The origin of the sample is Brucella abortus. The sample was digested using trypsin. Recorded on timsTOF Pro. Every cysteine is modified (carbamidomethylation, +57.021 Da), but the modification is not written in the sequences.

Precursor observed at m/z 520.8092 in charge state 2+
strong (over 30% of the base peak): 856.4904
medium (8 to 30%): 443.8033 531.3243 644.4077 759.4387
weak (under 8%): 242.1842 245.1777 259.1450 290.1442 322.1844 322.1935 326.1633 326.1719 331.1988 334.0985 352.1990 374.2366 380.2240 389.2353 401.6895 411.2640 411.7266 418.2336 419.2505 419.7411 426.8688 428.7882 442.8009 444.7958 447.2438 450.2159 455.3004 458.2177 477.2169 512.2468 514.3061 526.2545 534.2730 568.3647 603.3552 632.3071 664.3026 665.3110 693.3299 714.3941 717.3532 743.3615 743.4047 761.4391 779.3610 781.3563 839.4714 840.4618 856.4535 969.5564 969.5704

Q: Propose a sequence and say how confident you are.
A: ALPDILKDR
Certainty: high, 99%

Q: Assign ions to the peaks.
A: {"242.1842": "int. LK", "290.1442": "y2", "326.1719": "int. LPD", "380.2240": "y6^2", "418.2336": "y3", "419.7411": "y7-H2O^2", "514.3061": "y4-NH3", "531.3243": "y4", "644.4077": "y5", "759.4387": "y6", "839.4714": "y7-NH3", "856.4904": "y7", "969.5704": "y8"}

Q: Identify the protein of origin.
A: 2-nitropropane dioxygenase family protein (BruAb2_0402, Q578V3), residues 2 to 10.

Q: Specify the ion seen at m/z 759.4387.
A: The peak at m/z 759.4387 comes from y6, that is, the last 6 residues (DILKDR), charge 1+.

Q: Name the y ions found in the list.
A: y2, y3, y4, y5, y6, y7 and y8.